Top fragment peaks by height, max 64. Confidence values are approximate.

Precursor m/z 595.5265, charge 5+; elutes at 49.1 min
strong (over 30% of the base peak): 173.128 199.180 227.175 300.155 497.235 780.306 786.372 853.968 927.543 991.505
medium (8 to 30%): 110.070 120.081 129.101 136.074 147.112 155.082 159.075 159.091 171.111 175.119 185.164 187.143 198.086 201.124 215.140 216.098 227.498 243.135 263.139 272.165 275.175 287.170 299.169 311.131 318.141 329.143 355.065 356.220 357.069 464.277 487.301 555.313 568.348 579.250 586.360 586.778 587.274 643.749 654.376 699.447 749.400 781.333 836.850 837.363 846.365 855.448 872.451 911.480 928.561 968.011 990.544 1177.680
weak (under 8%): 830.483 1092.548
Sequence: LLEAQVATGGVIDPTGHHHLPMLVALQR
Certainty: 0.99
PTMs: none; Chemical formula: C132H217N39O37S; Mass error: -1.9 ppm; Matched intensity: 35%; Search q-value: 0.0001; Species: Bos taurus
Peak assignments:
- 110.07: Imm-H
- 175.12: y1
- 198.09: int TGG-H2O
- 199.18: a2
- 216.10: int TGG
- 227.18: b2
- 299.17: int AQV
- 329.14: int EAQ
- 356.22: b3
- 464.28: y8^2
- 487.30: y4
- 555.31: b5
- 586.36: y5
- 654.38: b6
- 699.45: y6
- 830.48: y7
- 853.97: y15^2
- 911.48: y16^2
- 927.54: y8
- 968.01: y17^2
- 1177.68: y10

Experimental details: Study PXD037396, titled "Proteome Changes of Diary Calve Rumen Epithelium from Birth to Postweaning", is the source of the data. Biological source: Bos taurus. Sample details: strain: Holstein; material: rumen epithelium. The protease used was trypsin. Data were collected with HCD fragmentation on Q Exactive HF.